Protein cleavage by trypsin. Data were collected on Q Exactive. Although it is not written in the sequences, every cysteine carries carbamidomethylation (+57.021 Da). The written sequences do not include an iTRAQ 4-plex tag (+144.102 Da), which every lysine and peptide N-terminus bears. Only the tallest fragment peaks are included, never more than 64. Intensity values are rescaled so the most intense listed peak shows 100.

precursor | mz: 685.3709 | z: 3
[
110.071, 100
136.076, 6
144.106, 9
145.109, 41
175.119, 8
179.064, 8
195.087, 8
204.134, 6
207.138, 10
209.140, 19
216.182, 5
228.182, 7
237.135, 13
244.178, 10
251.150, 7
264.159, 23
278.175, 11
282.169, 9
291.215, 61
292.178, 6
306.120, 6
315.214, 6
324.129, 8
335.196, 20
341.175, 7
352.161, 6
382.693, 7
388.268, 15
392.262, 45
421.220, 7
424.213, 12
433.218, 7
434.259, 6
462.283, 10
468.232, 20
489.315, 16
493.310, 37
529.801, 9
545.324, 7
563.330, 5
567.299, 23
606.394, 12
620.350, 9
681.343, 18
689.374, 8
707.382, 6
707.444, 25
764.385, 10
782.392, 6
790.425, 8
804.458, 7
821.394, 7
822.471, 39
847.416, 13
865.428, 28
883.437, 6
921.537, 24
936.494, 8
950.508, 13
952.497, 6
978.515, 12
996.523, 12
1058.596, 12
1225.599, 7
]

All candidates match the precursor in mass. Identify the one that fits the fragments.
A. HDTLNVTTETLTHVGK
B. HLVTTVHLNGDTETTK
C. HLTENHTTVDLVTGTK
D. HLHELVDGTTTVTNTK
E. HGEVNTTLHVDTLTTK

E. Matched b and y ion counts: 2 for A, 4 for B, 3 for C, 3 for D and 17 for E.

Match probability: 90%
Assignments: immonium H 110.071 | y1 291.215 | y2 392.262 | cleaved tag 145.109 | y6 822.471 | y3 493.310 | b7-H2O 865.428 | y5 707.444 | y7 921.537 | b4 567.299 | b3 468.232 | int(HV-CO) 209.140 | b5 681.343 | int(HV) 237.135 | y4 606.394 | b8 996.523 | y8 1058.596 | b8-H2O 978.515 | b6-H2O 764.385 | b1 282.169 | y8++ 529.801 | int(LH) 251.150 | b7-H2O++ 433.218 | b6-H2O++ 382.693 | y6-H2O 804.458 | b5++ 341.175 | b7 883.437 | int(HVD) 352.161 | b6 782.392